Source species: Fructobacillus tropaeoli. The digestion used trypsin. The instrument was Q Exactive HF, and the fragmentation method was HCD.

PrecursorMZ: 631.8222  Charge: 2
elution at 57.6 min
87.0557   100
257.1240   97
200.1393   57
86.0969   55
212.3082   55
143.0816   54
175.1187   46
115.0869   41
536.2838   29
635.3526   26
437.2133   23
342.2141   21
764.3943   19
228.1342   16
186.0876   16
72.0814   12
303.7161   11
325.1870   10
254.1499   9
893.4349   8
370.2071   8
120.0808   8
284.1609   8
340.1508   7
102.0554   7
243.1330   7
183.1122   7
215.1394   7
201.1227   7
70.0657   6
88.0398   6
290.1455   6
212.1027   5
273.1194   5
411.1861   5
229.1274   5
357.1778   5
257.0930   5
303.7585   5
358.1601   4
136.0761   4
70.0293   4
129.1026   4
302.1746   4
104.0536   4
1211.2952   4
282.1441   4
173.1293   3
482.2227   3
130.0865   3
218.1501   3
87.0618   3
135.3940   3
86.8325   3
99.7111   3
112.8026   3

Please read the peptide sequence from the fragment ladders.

A neutral mass of 1261.630 Da follows from the precursor at m/z 631.8222 with charge 2+.

The y series goes from the C-terminus, and its starting value is water plus a proton (19.018):
y1 175.1187: +156.1009 = R
y2 290.1455: +115.0268 = D
y3 437.2133: +147.0678 = F
y4 536.2838: +99.0705 = V
y5 635.3526: +99.0688 = V
y6 764.3943: +129.0417 = E
y7 893.4349: +129.0406 = E
What is left from the last y ion to MH+: 369.20 = unidentified residues

b ladder as read from the N-terminus, with a proton (1.007) as the base:
b2 143.0816: +142.0743 = maybe A + A
b3 257.1240: +114.0424 = N
b4 370.2071: +113.0831 = L/I

What the steps support is [142.0743]NLEEVVFDR; they leave the rest open. L = Leu or Ile.

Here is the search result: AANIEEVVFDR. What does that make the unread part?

AA weighs 142.074, for the gap of 142.0743.
Whole peptide: calculated 1261.630 Da, measured 1261.630.

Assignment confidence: 0.99
Assigned peaks:
72.0814  imm. V
86.0969  imm. L/I
87.0557  imm. N
88.0398  imm. D
102.0554  imm. E
115.0869  a2
120.0808  imm. F
143.0816  b2
175.1187  y1
186.0876  int. AN
200.1393  int. NI-CO
215.1394  int. IE-CO
228.1342  int. NI
229.1274  a3
243.1330  int. IE
257.1240  b3
273.1194  y2-NH3
290.1455  y2
340.1508  int. EEV-H2O
342.2141  a4
357.1778  int. NIE
358.1601  int. EEV
370.2071  b4
437.2133  y3
482.2227  b5-NH3
536.2838  y4
635.3526  y5
764.3943  y6
893.4349  y7